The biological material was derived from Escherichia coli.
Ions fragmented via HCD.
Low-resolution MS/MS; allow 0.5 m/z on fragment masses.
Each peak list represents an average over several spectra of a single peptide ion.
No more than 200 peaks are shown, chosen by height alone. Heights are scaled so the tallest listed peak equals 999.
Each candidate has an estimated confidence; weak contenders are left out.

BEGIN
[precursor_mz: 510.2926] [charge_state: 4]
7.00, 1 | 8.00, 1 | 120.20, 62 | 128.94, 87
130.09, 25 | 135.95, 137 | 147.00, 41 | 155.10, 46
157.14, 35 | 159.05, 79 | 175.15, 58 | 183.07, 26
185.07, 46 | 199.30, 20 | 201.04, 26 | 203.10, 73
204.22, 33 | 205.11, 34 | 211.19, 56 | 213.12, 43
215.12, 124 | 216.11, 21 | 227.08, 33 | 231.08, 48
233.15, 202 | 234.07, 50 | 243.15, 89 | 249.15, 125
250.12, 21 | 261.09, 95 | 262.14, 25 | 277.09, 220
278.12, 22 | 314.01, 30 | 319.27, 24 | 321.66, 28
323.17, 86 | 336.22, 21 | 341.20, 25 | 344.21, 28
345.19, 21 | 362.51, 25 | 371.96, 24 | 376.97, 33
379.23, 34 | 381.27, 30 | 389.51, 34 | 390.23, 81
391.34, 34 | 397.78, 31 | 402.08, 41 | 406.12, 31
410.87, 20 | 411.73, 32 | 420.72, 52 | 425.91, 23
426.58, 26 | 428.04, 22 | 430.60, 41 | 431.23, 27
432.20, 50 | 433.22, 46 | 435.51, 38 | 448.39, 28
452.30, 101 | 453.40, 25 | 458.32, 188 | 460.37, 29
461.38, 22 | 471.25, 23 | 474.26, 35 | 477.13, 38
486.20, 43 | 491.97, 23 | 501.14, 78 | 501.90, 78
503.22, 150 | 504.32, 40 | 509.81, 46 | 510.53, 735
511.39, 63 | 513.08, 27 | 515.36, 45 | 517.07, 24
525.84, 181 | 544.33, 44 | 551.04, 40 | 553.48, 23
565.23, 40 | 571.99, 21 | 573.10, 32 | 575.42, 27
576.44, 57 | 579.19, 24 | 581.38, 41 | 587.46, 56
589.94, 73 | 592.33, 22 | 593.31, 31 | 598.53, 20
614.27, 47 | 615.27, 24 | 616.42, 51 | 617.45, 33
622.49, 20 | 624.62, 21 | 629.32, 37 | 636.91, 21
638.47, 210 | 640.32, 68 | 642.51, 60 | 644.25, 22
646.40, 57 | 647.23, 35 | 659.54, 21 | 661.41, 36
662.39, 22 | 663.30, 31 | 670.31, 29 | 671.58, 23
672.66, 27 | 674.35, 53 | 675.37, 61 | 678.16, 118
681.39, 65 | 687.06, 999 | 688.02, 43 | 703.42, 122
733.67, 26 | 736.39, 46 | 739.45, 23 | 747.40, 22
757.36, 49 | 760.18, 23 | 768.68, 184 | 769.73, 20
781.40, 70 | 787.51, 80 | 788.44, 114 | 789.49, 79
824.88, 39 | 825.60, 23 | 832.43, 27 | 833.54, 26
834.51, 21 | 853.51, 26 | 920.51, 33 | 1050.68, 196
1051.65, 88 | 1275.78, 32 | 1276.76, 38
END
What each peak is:
  175.15 y1
  432.20 y4
  616.42 y6
  703.42 y7
  1050.68 y10
  525.84 y10^2
  1275.78 y12
  638.47 y12^2
  687.06 y13^2
  458.32 y13^3
  261.09 b2
  390.23 b3
  243.15 b2-H2O
  233.15 a2
  503.22 b4 or y5
  768.68 y14^2 or b13^2
  135.95 immonium Y
  1051.65 y10 M+1
Candidate sequences: {"IFEIYPPKPLHSIALGSR": 0.99}
Calculated mass: 2037.1411 Da; Intensity explained: 34%; Bonds covered: 9 of 17; Species: Escherichia coli; Stretches of unproven order: I1-F2, I4-Y5, P7-K8, P9-H11, I13-A14, L15-S17